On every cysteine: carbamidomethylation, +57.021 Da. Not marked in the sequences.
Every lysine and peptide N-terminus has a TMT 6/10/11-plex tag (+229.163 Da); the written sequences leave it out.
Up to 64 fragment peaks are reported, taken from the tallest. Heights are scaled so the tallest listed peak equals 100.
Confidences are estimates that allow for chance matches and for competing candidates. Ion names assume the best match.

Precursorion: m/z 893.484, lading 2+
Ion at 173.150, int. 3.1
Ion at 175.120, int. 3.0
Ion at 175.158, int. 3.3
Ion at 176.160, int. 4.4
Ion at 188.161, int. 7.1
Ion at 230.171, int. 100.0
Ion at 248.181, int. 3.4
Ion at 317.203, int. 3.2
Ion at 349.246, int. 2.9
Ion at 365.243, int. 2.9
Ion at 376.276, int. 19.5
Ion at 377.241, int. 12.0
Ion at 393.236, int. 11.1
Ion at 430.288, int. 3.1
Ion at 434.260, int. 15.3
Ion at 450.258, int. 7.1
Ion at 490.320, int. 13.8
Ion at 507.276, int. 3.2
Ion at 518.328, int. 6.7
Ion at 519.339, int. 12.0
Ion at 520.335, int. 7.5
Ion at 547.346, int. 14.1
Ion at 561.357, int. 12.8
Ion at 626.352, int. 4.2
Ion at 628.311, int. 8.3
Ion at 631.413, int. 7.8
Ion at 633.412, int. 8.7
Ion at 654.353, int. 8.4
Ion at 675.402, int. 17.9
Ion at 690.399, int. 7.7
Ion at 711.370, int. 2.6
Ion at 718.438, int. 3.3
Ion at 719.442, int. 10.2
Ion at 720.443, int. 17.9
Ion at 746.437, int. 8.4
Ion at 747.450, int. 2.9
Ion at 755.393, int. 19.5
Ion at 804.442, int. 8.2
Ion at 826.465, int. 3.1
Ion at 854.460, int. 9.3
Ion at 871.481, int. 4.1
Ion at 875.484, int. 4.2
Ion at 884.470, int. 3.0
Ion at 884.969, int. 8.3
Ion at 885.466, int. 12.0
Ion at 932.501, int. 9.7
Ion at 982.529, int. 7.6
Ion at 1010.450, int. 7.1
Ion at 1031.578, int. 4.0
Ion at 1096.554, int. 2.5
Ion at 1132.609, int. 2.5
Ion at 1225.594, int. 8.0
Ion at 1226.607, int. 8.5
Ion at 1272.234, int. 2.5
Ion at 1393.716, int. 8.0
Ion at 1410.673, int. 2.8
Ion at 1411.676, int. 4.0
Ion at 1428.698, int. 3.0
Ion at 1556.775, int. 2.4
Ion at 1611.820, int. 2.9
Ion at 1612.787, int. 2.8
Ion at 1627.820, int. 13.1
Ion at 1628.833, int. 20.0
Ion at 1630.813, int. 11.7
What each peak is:
y1 +K	376.276
y2 +N	490.320
y3 +A	561.357
y4 +E	690.399
y5 +N	804.442
y6 +Q	932.501
y7 +V	1031.578
y8 +T	1132.609
y11 +GGF	1393.716
b1 +Y	393.236
b2 +G	450.258
b3 +G	507.276
b4 +F	654.353
b5 +T	755.393
b6 +V	854.460
b7 +Q	982.529
b8 +N	1096.554
b9 +E	1225.594
b11 +AN	1410.673
a1	365.243
a4	626.352
a6	826.465
parent-H2O(2+)	884.470
parent-NH3(2+)	884.969
tag ion	230.171
parent-NH3(2+) 13C	885.466
b9 13C	1226.607
b11 13C	1411.676
Proposed sequence: YGGFTVQNEANK (confidence 0.99)
Elemental formula: C74[13C]8H126N18[15N]2O24 | Calculated monoisotopic mass: 1784.9463 Da | Explained intensity: 54% | Bond coverage: 11 of 11 | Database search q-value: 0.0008 | From protein: Fibrinogen beta chain (FGB, P02675) | Residues: 356-367 | Organism: Homo sapiens | Measured neutral mass: 1784.953 Da

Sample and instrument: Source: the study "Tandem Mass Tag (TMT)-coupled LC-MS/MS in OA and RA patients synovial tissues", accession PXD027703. The sample derives from Homo sapiens. Conditions of this sample: run type: fraction series; material: synovial tissue; mixed groups: rheumatoid arthritis pools and osteoarthritis pools; extract: high pH reversed-phase peptide fraction. Proteins were subjected to digestion with trypsin. Precursors were fragmented using HCD; instrument: Q Exactive.